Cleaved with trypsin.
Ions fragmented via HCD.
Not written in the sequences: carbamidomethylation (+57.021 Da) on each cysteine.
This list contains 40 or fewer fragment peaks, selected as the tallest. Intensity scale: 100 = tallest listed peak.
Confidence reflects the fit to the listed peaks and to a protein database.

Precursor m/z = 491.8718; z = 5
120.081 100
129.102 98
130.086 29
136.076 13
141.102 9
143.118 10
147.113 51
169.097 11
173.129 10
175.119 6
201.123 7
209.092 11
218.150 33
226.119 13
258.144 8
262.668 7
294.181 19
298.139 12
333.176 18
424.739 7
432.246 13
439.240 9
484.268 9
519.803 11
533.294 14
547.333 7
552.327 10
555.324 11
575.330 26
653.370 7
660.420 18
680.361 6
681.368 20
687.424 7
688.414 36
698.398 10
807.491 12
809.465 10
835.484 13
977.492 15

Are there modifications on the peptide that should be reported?
None to report.

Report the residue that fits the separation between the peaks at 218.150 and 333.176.
The peaks are 115.026 apart, matching aspartate (D) with residue mass 115.027.

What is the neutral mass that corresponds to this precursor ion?
Computed: 2454.323 Da. Method: (m/z − 1.00728) × 5.

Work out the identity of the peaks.
147.113 → y1
218.150 → y2
333.176 → y3
432.246 → y4
533.294 → y5
680.361 → y6
977.492 → y9
439.240 → b5
552.327 → b6
681.368 → b7
809.465 → b8
484.268 → b10^2
129.102 → y1-H2O
130.086 → y1-NH3
201.123 → y2-NH3
258.144 → y5-H2O^2
653.370 → a7
141.102 → int(PA-CO)
169.097 → int(PA)
298.139 → int(PAE)
120.081 → imm. F

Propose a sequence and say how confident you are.
ARGPGLEKTGVAVNKPAEFTVDAK
Estimated confidence: 0.99